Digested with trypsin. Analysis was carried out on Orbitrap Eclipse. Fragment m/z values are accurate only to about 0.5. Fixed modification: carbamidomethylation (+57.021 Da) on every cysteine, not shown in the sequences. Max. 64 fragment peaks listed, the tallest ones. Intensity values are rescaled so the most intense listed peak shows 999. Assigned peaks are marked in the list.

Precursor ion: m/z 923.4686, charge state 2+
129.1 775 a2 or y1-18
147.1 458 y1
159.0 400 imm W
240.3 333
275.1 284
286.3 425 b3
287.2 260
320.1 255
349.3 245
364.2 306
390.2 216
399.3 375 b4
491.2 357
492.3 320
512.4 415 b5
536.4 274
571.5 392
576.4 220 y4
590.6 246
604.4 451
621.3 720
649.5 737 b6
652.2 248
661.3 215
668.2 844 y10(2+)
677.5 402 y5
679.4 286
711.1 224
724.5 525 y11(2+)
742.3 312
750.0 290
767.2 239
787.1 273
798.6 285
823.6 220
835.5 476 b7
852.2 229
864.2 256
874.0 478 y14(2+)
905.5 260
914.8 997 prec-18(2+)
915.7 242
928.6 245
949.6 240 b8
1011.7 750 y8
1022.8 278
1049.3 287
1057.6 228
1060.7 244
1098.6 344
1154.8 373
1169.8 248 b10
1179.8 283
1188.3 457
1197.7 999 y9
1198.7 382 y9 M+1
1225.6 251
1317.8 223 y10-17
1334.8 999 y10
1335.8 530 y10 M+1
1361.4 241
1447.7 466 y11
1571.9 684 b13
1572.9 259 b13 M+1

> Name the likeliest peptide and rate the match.
* VGELLHWNGYTWDKK [99%]

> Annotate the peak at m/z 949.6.
The ion b8 accounts for m/z 949.6: the first 8 residues (VGELLHWN), charge 1+.